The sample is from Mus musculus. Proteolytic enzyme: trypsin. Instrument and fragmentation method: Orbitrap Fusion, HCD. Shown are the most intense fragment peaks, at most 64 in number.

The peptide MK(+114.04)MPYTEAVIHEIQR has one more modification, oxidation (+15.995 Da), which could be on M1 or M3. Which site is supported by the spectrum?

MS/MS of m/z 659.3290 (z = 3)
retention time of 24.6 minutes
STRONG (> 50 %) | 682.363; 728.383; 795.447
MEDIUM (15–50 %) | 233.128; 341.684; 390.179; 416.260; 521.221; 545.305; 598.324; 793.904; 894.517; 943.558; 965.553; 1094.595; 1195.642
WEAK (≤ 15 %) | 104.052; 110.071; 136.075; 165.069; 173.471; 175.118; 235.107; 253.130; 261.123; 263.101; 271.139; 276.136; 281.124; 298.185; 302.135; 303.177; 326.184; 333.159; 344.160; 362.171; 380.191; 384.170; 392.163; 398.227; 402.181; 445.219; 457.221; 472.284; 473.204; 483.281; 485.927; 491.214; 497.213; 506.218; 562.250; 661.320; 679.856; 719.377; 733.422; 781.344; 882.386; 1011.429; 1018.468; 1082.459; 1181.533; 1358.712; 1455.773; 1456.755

The modification is assigned to M1: M(+15.99)K(+114.04)MPYTEAVIHEIQR. The modification must be on M1, not on M3, to fit b2 at 390.179 and y13++ at 793.904.

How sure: 0.99
Annotation: 175.118 = y1 | 303.177 = y2 | 416.260 = y3 | 545.305 = y4 | 682.363 = y5 | 341.684 = y5++ | 795.447 = y6 | 398.227 = y6++ | 894.517 = y7 | 965.553 = y8 | 483.281 = y8++ | 1094.595 = y9 | 1195.642 = y10 | 598.324 = y10++ | 1358.712 = y11 | 679.856 = y11++ | 1455.773 = y12 | 728.383 = y12++ | 485.927 = y12+++ | 793.904 = y13++ | 390.179 = b2 | 521.221 = b3 | 781.344 = b5 | 882.386 = b6 | 1011.429 = b7 | 506.218 = b7++ | 1082.459 = b8 | 1181.533 = b9 | 719.377 = y12-H2O++ | 326.184 = b2-CH4SO | 457.221 = b3-CH4SO | 497.213 = b7-H2O++ | 1018.468 = b8-CH4SO | 233.128 = PY-CO internal | 261.123 = PY internal | 302.135 = TEA internal | 344.160 = PYT-H2O internal | 362.171 = PYT internal | 380.191 = IHE internal | 392.163 = MPY internal | 491.214 = PYTE internal | 562.250 = PYTEA internal | 661.320 = PYTEAV internal | 104.052 = imm. M | 110.071 = imm. H | 136.075 = imm. Y